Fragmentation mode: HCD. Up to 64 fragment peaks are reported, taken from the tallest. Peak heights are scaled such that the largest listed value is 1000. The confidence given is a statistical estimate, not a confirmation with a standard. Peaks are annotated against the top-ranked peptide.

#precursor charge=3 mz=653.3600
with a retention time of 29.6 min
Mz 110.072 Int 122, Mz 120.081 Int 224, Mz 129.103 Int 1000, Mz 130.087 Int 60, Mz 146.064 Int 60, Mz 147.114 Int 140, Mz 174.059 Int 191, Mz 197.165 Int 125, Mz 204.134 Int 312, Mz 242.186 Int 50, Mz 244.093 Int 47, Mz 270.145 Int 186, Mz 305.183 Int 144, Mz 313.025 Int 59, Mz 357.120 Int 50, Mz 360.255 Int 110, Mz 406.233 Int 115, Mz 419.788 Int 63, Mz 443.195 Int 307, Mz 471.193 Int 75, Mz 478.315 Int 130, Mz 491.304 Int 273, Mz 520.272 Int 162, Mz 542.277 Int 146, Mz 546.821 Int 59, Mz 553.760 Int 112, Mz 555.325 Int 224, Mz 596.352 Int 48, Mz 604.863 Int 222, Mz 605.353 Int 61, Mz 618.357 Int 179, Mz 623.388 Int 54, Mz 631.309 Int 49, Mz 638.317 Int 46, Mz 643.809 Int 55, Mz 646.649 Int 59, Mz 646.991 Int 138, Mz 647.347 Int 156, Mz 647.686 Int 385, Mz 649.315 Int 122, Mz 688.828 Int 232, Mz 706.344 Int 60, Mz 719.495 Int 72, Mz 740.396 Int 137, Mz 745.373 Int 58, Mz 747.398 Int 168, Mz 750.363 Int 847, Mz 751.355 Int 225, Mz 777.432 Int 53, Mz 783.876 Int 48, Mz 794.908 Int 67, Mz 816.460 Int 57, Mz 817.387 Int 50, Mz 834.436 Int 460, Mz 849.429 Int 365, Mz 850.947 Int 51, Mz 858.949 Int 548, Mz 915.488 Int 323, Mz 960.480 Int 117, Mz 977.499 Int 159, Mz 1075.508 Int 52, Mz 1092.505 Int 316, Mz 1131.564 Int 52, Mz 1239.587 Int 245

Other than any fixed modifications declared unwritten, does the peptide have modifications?
Nope.

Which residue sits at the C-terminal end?
It is lysine (K).

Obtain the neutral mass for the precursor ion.
That works out to 1957.058 Da: (m/z − 1.00728) × 3.

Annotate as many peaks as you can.
ion	m/z
y1+	147.114
y2+	204.134
y3+	305.183
y4+	406.233
y5+	520.272
y6+	649.315
y7+	750.363
y8+	849.429
y9+	977.499
y10+	1092.505
y11+	1239.587
y12++	688.828
y13++	745.373
y14++	794.908
y15++	858.949
b2+	242.186
b6+	719.495
b6++	360.255
b8++	491.304
b9++	555.325
b10++	604.863
y1-H2O+	129.103
y1-NH3+	130.087
y6-H2O+	631.309
y9-NH3+	960.480
y10-NH3+	1075.508
b9-NH3++	546.821
b10-NH3++	596.352
precursor-H2O+++	647.347
precursor-NH3+++	647.686
internal-DQ	244.093
internal-KVLH	478.315
imm. H	110.072
imm. F	120.081

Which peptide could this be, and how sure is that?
{"IKKVLHFDQVTENTTGK": 0.99}

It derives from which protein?
Serpin B3 (SERPINB3, P29508), residues 53 to 69.